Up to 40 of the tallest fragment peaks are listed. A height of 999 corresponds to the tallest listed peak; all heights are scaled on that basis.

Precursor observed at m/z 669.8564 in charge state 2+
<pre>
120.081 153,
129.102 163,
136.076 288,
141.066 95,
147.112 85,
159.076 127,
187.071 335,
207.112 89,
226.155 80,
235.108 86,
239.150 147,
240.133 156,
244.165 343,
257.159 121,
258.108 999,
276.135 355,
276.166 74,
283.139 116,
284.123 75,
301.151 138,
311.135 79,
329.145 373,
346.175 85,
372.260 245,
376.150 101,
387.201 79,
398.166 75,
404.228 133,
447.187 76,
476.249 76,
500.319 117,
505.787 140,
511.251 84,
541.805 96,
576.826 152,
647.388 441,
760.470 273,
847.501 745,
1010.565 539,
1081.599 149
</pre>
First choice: ADAAYSIFQKPK (99%)
Mods: none
Chemical formula: C62H95N15O18
Monoisotopic mass: 1337.6980 Da
Precursor error: +0.2 ppm
Share of listed intensity explained: 85%
Protein match: Hydroxysteroid dehydrogenase-like protein 2 (HSDL2, Q6YN16)
Location: 225-236
Taxon: Homo sapiens
Order taken from the database: A1-D2
Explained peaks: immonium F (120.081), y1-H2O (129.102), immonium Y (136.076), y1 (147.112), a2 (159.076), b2 (187.071), internal AY-CO (207.112), y2-H2O (226.155), internal AY (235.108), y2 (244.165), internal QK (257.159), b3 (258.108), internal FQ (276.135), a4 (301.151), b4-H2O (311.135), b4 (329.145), y3 (372.260), internal FQK (404.228), internal SIFQ (476.249), y4 (500.319), y8^2+ (505.787), internal YSIF (511.251), y10^2+ (576.826), y5 (647.388), y6 (760.470), y7 (847.501), y8 (1010.565), y9 (1081.599)

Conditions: Taxonomy: Homo sapiens. These are HCD spectra.